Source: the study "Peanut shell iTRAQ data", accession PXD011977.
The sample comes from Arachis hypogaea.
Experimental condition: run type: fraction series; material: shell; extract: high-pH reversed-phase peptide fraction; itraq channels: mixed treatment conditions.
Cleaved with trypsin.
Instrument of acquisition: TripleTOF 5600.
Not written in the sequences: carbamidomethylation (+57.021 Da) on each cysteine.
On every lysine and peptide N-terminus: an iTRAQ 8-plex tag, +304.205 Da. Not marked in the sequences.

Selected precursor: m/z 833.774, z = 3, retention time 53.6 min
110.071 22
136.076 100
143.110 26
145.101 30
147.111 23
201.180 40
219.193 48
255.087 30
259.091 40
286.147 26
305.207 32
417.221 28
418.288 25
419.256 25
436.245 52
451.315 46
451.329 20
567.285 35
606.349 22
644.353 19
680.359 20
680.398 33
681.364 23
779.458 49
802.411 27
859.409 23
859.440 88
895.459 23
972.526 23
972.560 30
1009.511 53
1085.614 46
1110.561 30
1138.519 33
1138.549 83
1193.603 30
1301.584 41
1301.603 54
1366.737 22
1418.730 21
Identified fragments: 417.221 y(3); 644.353 y(5); 802.411 y(7); 859.440 y(8); 972.526 y(9); 1085.614 y(10); 436.245 b(1); 567.285 b(2); 779.458 b(4); 1009.511 b(6); 1138.549 b(7); 1301.603 b(8); 286.147 y(2)-NH3; 136.076 immonium Y
Best candidate: MMIVDDEYIIIGSANINQR, probability 99%
PTMs: only the fixed ones; Monoisotopic mass: 2498.2816 Da; Bond coverage: 12 of 18; Observed mass: 2498.300 Da; Order not fixed by the main ion series: I3-V4, S13-A14, N15-I16, N17-R19